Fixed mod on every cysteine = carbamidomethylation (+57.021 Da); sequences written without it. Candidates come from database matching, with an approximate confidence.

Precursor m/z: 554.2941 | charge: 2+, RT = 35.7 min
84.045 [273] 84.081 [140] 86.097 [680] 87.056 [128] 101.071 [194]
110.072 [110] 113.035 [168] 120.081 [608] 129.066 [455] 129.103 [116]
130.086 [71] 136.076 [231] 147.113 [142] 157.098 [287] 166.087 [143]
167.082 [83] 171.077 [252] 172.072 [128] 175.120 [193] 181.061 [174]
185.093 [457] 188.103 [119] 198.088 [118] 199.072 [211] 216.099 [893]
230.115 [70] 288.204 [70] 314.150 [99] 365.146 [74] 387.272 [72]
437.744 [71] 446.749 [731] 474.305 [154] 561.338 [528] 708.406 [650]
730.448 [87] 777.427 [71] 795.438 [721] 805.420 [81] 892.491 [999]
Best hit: TNPSFSSVLR
Confidence: very strong, 99%
Next best: nothing close
Elemental formula: C48H78N14O16
Precursor error: +1.5 ppm
Share of listed intensity explained: 72%
Bonds covered: 8 of 9
Precursor neutral mass: 1106.574 Da
Order taken from the database: T1-N2
Marked peaks: 175.120 [y1], 288.204 [y2], 387.272 [y3], 474.305 [y4], 561.338 [y5], 708.406 [y6], 795.438 [y7], 892.491 [y8], 446.749 [y8(2+)], 216.099 [b2], 777.427 [y7-18], 437.744 [y8-18(2+)], 198.088 [b2-18], 199.072 [b2-17], 188.103 [a2], 157.098 [int(PS-28)], 167.082 [int(PS-18)], 185.093 [int(PS)], 86.097 [imm L/I], 87.056 [imm N], 120.081 [imm F]

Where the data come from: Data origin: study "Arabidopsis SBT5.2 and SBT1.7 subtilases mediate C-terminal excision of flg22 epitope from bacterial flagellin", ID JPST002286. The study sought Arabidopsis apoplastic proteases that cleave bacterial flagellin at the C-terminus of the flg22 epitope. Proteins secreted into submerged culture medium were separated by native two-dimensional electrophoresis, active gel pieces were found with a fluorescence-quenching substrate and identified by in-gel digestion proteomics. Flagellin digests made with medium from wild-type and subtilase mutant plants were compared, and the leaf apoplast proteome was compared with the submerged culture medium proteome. Experimental condition: organism: Arabidopsis thaliana; strain: Columbia; material: submerged culture medium; genotype: wild type; medium: B5 liquid medium with 1% sucrose; extract: Lys-C/trypsin digest. Digested with trypsin. Acquisition details: instrument Q Exactive, fragmentation HCD.